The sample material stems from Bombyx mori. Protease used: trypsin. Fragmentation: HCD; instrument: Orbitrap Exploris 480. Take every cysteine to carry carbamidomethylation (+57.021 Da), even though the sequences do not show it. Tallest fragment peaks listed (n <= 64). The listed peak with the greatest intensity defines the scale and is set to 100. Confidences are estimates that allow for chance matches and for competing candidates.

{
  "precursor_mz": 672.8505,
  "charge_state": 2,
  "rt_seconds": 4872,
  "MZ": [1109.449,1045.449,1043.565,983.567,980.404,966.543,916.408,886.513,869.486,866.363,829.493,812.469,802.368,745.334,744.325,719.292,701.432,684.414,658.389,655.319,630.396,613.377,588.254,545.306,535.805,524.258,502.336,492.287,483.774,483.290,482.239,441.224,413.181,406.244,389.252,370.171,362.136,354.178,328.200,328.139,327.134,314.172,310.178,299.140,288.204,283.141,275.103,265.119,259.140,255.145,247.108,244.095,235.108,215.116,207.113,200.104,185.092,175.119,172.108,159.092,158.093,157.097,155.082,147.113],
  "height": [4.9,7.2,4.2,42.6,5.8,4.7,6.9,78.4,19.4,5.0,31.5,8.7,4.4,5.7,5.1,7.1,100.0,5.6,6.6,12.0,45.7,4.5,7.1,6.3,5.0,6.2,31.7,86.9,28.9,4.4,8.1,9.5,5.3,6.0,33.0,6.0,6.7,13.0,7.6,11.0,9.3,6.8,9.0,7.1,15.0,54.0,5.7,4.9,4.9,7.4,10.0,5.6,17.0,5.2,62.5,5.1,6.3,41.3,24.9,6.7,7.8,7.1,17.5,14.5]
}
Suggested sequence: [Gln->pyro-Glu]-QYSPGQAQLTLR
Reliability: firm, 99%
Modified residues: cyclisation to pyroglutamate on the N-terminus; Elemental formula: C59H93N17O19; Calculated mass: 1343.6834 Da; Share of listed intensity explained: 71%; Bond coverage: 10 of 11; Protein match: Bifunctional purine biosynthesis protein ATIC (A0A8R2HNV9); Location: 197-208; Taxon: Bombyx mori; Measured neutral mass: 1343.686 Da; Stretches of unproven order: Q1-Y2
Fragment ions:
- 155.082: int(PG)
- 157.097: int(SP-CO)
- 158.093: y1-NH3
- 172.108: int(QA-CO)
- 175.119: y1
- 185.092: int(SP)
- 200.104: int(QA)
- 247.108: a2
- 275.103: b2
- 283.141: int(PGQ)
- 288.204: y2
- 354.178: int(PGQA)
- 362.136: b3
- 370.171: int(SPGQ)
- 389.252: y3
- 406.244: y7-H2O^2
- 482.239: int(PGQAQ)
- 483.774: y9-NH3^2
- 492.287: y9^2
- 502.336: y4
- 535.805: y10^2
- 630.396: y5
- 701.432: y6
- 812.469: y7-NH3
- 829.493: y7
- 869.486: y8-NH3
- 886.513: y8
- 966.543: y9-NH3
- 983.567: y9
Likely interfering peptide: AYENFMM[Oxidation]MYK (2+), giving y1 147.113, b2 235.108, y2 310.178, y4 588.254, y5 719.292, y6 866.363, y7 980.404, y8 1109.449